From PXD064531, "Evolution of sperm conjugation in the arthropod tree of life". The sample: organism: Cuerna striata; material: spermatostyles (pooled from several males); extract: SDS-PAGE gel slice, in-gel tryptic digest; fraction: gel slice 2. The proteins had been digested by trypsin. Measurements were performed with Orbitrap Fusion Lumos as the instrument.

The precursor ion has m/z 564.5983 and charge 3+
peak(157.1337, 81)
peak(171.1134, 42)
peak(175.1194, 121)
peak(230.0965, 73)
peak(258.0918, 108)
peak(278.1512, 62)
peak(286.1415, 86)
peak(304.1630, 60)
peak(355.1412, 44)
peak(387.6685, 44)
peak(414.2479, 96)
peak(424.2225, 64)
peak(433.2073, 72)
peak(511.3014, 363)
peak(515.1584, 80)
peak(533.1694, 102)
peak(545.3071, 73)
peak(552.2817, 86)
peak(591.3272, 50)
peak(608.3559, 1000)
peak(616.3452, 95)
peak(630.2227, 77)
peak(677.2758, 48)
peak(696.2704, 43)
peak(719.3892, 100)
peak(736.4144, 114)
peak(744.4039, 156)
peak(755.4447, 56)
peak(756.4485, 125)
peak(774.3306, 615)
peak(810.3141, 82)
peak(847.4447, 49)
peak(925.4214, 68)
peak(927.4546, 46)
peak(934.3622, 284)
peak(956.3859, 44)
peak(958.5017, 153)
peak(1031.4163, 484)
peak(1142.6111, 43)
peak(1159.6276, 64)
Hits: {"QDEC[Carbamidomethyl]PPTQQPPPAAR": 0.99}
PTMs: carbamidomethylation on C4 | Intensity explained: 50% | Backbone bonds with an ion: 7 of 14 | Observed mass: 1690.773 Da | Stretches of unproven order: Q1-C4, P6-Q8, P12-A14
Explained peaks:
175.1194: y1
230.0965: int. C[Carbamidomethyl]P-28
258.0918: int. C[Carbamidomethyl]P
414.2479: y4
424.2225: y8-17^2
511.3014: y5
515.1584: b4-18
533.1694: b4
552.2817: int. PPTQQ
591.3272: y6-17
608.3559: y6
630.2227: b5
719.3892: y7-17
736.4144: y7
810.3141: b7-18
847.4447: y8-17
956.3859: b8
1142.6111: y11-17
1159.6276: y11